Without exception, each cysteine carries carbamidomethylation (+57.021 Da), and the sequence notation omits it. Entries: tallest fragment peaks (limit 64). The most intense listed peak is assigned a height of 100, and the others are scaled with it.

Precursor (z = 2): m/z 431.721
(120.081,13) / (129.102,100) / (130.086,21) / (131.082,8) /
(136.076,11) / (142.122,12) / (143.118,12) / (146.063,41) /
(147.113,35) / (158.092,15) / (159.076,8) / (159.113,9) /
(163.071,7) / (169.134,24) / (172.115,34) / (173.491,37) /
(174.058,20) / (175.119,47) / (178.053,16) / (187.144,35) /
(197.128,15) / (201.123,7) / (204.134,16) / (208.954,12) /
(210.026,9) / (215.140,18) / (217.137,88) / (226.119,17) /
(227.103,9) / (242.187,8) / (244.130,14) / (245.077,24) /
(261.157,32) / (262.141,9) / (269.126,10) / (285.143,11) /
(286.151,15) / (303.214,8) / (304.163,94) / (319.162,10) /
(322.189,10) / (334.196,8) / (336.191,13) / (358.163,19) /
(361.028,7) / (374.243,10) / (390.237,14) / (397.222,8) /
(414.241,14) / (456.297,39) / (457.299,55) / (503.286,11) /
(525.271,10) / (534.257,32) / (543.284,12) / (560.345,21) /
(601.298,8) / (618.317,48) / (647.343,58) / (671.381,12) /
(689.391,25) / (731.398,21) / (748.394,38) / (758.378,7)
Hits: {"MIDELNK": "90%", "[Acetyl]-MEGLKDK": "10%"}
Modifications: none
Elemental formula: C36H63N9O13S
Calculated monoisotopic mass: 861.4266 Da
Intensity explained: 27%
Peak annotations, assuming the first: 129.102 = y1-H2O, 130.086 = y1-NH3, 147.113 = y1, 217.137 = a2, 244.130 = y2-NH3, 261.157 = y2, 374.243 = y3, 503.286 = y4, 618.317 = y5, 731.398 = y6

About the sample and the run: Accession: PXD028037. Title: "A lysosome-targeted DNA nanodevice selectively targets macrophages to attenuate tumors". Species: Mus musculus. The proteins were cleaved with trypsin. The instrument was Orbitrap Fusion Lumos, and the fragmentation method was HCD.